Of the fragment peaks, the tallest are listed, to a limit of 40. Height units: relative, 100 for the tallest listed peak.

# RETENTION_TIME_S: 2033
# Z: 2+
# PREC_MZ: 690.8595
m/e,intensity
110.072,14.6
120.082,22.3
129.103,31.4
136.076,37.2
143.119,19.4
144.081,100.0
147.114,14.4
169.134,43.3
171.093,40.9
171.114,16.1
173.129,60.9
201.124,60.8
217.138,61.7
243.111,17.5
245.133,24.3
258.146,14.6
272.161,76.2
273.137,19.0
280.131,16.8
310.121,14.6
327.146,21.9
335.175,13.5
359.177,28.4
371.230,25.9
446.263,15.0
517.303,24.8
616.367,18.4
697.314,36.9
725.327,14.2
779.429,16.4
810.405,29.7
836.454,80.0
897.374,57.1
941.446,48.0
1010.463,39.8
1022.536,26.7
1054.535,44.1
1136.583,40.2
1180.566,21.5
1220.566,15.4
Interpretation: LMNWGYVAAVEK, probability 99%
Modifications: none; Formula: C64H97N15O17S; Precursor mass error: +9.9 ppm; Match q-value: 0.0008; Cleavage: one end was not made by the enzyme; Residues the ladder does not order: L1-M2, A9-E11
Peak annotations: 836.454 is y8, 217.138 is a2, 1136.583 is y10, 136.076 is Imm-Y, 129.103 is y1-18, 359.177 is b3, 1022.536 is y9, 517.303 is y5, 245.133 is b2, 616.367 is y6, 779.429 is y7, 446.263 is y4, 258.146 is y2-18, 147.114 is y1

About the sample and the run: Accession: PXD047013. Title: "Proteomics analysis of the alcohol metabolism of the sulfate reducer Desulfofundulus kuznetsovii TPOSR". Source species: Desulfofundulus sp. TPOSR. Recorded for this sample: strain: TPOSR (DSM 110707); genome: GCF_011393055.1; material: cells; treatment: lactate (20 mM) as electron donor; time: mid-exponential phase. The protease used was trypsin. For these measurements the instrument was Orbitrap Exploris 480 and fragmentation was done by HCD.